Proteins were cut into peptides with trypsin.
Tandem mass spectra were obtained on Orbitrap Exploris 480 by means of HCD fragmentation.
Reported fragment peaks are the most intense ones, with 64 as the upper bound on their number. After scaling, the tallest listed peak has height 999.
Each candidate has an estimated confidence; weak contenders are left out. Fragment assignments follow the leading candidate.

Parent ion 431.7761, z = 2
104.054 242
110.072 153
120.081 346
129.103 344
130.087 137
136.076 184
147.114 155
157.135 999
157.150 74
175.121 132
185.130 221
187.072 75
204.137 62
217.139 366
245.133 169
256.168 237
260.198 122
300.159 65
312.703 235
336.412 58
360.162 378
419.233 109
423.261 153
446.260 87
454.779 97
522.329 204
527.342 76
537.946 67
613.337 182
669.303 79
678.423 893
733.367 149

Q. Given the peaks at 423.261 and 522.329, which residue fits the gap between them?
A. Gap 99.068: valine (V), residue mass 99.068.

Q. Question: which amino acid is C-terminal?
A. Lysine, written K.

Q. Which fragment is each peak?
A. {"129.10": "y1-H2O", "130.09": "y1-NH3", "136.08": "imm(Y)", "147.11": "y1", "157.14": "a2", "185.13": "b2", "256.17": "int GVV", "260.20": "y2", "419.23": "int GVVY", "423.26": "y3", "522.33": "y4", "678.42": "y6"}

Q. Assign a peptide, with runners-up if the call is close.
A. ALGVVYLK
Probability: 99%

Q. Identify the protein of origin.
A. Potassium-transporting ATPase ATP-binding subunit (kdpB, A0A8S0WQ34), residues 433 to 440.